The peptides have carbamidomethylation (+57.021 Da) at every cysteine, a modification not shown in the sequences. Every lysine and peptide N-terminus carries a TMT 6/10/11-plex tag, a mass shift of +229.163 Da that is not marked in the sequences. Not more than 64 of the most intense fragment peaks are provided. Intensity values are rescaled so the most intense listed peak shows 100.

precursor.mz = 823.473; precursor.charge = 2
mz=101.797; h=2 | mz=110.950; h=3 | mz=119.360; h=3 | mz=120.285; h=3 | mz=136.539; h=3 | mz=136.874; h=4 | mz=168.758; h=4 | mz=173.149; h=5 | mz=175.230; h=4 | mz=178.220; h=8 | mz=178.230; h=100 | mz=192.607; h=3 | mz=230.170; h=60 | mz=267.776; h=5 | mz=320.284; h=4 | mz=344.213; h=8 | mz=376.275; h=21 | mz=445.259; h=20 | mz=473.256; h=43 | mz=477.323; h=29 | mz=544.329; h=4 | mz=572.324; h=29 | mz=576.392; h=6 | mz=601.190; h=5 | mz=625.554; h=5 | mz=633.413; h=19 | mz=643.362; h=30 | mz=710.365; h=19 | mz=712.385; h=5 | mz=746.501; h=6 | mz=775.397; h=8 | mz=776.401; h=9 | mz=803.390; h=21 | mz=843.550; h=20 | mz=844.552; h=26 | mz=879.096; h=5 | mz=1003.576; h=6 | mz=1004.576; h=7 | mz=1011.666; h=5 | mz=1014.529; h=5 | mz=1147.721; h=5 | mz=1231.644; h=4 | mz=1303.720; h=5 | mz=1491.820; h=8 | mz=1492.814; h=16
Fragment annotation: [(230.170, "tag ion"), (344.213, "b1"), (376.275, "y1"), (445.259, "a2"), (473.256, "b2"), (477.323, "y2"), (544.329, "a3"), (572.324, "b3"), (576.392, "y3"), (633.413, "y4"), (643.362, "b4"), (746.501, "y5"), (775.397, "a5"), (803.390, "b5"), (843.550, "y6"), (1003.576, "y7"), (1004.576, "y7 M+1")]
Match: NEVACPLGVTK (confidence 99%)
Mods: only the fixed ones; Elemental formula: C66[13C]8H126N16[15N]2O21S; Calculated monoisotopic mass: 1644.9275 Da; Intensity explained: 55%; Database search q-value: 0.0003; Protein match: Tudor domain containing 1 (Tdrd1, A0ABK0LJP9); Protein's organism: Rattus norvegicus; Stretches of unproven order: none

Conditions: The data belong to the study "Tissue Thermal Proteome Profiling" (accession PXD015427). The material is from Rattus norvegicus. Protease for the digest: trypsin. Fragmentation: HCD; instrument: Q Exactive.